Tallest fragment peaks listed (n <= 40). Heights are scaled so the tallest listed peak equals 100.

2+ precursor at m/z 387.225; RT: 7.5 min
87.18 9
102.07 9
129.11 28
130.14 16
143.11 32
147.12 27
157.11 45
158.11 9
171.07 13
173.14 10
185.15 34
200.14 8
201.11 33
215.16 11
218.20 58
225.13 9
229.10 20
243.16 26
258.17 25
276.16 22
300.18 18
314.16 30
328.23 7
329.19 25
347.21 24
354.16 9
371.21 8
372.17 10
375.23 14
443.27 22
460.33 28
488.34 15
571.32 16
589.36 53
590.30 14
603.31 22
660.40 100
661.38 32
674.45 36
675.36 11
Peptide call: IAELEAK [firm, 99%]
Modifications: none; Formula: C34H60N8O12; Explained intensity: 62%; Order not fixed by the main ion series: none
Matched peaks: 129.11 -> y1-H2O; 147.12 -> y1; 157.11 -> a2; 185.15 -> b2; 200.14 -> y2-H2O; 201.11 -> y2-NH3; 218.20 -> y2; 314.16 -> b3; 329.19 -> y3-H2O; 347.21 -> y3; 443.27 -> y4-NH3; 460.33 -> y4; 571.32 -> y5-H2O; 589.36 -> y5; 590.30 -> y5 isotope; 660.40 -> y6; 661.38 -> y6 isotope

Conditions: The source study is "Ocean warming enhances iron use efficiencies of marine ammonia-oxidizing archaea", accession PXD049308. The sample analysed here came from Nitrosopumilus maritimus SCM1. Sample conditions: strain: SCM1; material: whole cells; medium: trace metal clean medium with 1 mM ammonia. The digest was prepared with trypsin. For these measurements the instrument was Orbitrap Fusion. Fragment masses are of low resolution, good to about 0.5 m/z.